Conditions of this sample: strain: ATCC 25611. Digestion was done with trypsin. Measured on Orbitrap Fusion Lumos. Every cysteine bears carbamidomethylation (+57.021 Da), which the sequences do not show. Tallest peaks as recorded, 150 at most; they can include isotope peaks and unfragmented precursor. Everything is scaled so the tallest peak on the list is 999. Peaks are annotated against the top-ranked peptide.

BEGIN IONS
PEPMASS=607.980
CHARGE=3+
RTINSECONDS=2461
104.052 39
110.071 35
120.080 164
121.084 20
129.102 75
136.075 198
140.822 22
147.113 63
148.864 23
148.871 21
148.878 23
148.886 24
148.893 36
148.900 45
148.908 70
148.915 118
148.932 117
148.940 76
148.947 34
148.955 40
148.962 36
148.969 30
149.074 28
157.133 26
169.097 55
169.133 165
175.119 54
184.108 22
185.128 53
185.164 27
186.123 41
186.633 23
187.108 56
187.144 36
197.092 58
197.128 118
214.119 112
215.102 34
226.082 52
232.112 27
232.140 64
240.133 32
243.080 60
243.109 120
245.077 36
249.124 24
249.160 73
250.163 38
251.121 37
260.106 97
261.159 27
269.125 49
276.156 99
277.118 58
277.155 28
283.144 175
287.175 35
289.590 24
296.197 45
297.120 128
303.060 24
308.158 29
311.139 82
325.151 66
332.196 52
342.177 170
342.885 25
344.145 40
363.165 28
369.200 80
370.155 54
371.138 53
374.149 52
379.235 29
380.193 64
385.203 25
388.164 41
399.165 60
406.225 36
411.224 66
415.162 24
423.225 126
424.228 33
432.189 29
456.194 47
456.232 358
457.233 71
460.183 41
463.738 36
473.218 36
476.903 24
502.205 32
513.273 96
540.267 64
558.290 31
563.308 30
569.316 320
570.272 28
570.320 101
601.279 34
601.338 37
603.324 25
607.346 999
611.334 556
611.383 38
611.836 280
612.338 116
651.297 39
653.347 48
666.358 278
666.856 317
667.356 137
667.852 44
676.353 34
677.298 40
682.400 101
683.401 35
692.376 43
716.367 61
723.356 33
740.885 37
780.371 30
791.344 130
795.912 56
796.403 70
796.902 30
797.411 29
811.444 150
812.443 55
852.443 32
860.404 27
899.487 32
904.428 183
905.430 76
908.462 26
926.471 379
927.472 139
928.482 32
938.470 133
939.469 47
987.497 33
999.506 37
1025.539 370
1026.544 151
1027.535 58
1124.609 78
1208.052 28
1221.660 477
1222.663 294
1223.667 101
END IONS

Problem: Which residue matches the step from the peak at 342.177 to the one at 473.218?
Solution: The two peaks differ by 131.041; this matches methionine (M), residue mass 131.040.

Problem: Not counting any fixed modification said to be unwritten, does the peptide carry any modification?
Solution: No, none to report.

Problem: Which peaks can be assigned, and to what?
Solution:
175.12 → y1 +R
232.14 → y2 +G
369.20 → y3 +H
456.23 → y4 +S
569.32 → y5 +I
682.40 → y6 +I
811.44 → y7 +E
406.23 → y7 2+
926.47 → y8 +D
463.74 → y8 2+
1025.54 → y9 +V
513.27 → y9 2+
1124.61 → y10 +V
1221.66 → y11 +P
611.33 → y11 2+
740.89 → y13 2+ +MQ
214.12 → b2 +VN
342.18 → b3 +Q
473.22 → b4 +M
601.28 → b5 +Q
276.16 → y5-H2O 2+
908.46 → y8-H2O
666.36 → y12-H2O 2+
666.86 → y12-NH3 2+
796.40 → y14-NH3 2+
197.09 → b2-NH3
325.15 → b3-NH3
456.19 → b4-NH3
780.37 → b7-NH3
186.12 → a2
169.13 → int PV-CO
187.11 → int VD-CO
197.13 → int PV
215.10 → int VD
232.11 → int QM-CO
243.11 → int NQ
245.08 → int DE
260.11 → int QM
296.20 → int PVV
344.15 → int VDE
374.15 → int NQM
388.16 → int QMQ
411.22 → int PVVD
457.23 → int VDEI
502.21 → int NQMQ
540.27 → int PVVDE
653.35 → int PVVDEI
104.05 → immonium M
110.07 → immonium H
570.32 → y5 M+1
611.84 → y11 2+ M+1
612.34 → y11 2+ M+2
667.36 → y12-NH3 2+ M+1
667.85 → y12-NH3 2+ M+2
683.40 → y6 M+1
796.90 → y14-NH3 2+ M+1
812.44 → y7 M+1
927.47 → y8 M+1
928.48 → y8 M+2
1026.54 → y9 M+1
1222.66 → y11 M+1
1223.67 → y11 M+2

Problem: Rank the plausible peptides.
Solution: VNQMQPVVDEIISHGR (very high, 99%)

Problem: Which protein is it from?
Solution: Biosynthetic arginine decarboxylase (speA, A0A246EVF7), residues 100 to 115.

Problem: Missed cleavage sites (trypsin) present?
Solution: Missed sites: 0.

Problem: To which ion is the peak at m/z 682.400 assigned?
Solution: The peak at m/z 682.400 belongs to y6, i.e. the last 6 residues (IISHGR), charge 1+.